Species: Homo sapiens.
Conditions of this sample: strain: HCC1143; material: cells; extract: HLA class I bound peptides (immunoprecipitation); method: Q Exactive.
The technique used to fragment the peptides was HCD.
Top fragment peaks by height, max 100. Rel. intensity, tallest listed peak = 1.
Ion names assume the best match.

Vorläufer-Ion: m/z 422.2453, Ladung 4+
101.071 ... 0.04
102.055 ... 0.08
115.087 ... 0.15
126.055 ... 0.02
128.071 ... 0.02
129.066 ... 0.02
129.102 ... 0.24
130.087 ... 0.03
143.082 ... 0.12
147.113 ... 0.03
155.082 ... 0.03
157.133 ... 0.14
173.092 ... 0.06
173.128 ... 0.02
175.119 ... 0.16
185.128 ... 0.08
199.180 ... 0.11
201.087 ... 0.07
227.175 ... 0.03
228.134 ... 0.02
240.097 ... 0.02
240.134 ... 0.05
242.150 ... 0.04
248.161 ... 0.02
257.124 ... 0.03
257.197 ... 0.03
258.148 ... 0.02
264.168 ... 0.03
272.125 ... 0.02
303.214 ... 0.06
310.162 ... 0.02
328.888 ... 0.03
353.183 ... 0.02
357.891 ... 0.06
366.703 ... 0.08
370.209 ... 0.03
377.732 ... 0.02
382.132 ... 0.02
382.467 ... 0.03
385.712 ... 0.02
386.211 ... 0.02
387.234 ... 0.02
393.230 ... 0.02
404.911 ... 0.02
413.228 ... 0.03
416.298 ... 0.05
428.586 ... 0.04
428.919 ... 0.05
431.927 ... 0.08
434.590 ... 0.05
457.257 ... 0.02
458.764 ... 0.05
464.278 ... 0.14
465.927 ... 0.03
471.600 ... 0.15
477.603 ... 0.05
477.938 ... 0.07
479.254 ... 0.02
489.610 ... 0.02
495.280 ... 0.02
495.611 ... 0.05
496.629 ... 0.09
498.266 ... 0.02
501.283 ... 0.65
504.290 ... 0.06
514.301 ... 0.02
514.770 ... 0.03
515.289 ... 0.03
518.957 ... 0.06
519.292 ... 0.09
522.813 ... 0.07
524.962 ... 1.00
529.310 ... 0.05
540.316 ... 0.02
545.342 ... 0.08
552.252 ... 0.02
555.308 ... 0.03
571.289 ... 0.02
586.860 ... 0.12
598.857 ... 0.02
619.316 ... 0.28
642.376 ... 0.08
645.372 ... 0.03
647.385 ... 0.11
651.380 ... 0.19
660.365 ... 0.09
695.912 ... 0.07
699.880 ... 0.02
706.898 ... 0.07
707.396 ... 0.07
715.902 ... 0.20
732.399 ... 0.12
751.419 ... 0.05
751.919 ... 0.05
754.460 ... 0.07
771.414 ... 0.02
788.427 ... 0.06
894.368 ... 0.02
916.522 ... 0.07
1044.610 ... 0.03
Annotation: y1 175.119; y2 303.214; y3 416.298; y4 545.342; y5 660.365; y6 788.427; y7 916.522; y7++ 458.764; y8 1044.610; y8++ 522.813; y9++ 586.860; y10++ 651.380; y10+++ 434.590; y11++ 715.902; y11+++ 477.603; y12++ 751.419; y12+++ 501.283; y13+++ 524.962; b2 185.128; y4-H2O++ 264.168; y6-H2O++ 385.712; y8-NH3++ 514.301; y10-H2O++ 642.376; y11-H2O++ 706.898; y11-NH3++ 707.396; a2 157.133; AA-CO internal 115.087; AA internal 143.082; AE-CO internal 173.092; AE internal 201.087; KK internal 257.197; AAE internal 272.125; Q immonium 101.071; E immonium 102.055; y11+++ 13C 477.938; y12++ 13C 751.919
Leading candidate: IAAEEKKKQDELKR (confidence 0.99)
Modified residues: none | Theoretical neutral mass: 1684.9472 Da | Precursor error: +2.9 ppm | Explained intensity: 58% | Bonds covered: 13 of 13 | Order not fixed by the main ion series: none